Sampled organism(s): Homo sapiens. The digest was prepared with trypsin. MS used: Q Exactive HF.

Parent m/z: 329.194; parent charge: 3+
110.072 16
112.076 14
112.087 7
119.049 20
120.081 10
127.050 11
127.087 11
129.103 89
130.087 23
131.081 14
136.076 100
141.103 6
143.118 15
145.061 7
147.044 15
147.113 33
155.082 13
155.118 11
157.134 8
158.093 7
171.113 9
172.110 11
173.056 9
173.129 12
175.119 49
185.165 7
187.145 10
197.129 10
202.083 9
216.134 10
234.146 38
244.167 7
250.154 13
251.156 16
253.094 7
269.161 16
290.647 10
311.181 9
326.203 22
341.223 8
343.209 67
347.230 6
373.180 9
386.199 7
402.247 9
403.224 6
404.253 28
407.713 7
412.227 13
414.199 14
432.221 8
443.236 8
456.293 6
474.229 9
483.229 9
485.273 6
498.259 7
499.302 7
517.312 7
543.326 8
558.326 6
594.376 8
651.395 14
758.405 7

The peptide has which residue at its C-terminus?
K, lysine.

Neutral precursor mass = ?
Computed: 984.560 Da. Method: (m/z − 1.00728) × 3.

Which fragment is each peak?
y1 +K = 147.11, y2 +S = 234.15, y3 +L = 347.23, y4 +G = 404.25, y5++ +P = 251.16, y6 +G = 558.33, y8 +AE = 758.41, b5 = 485.27, y1-H2O = 129.10, y1-NH3 = 130.09, y2-H2O = 216.13, b3-H2O++ = 141.10

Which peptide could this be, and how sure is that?
VKAEGPGLSK
Reliability: confident
Not ruled out: none found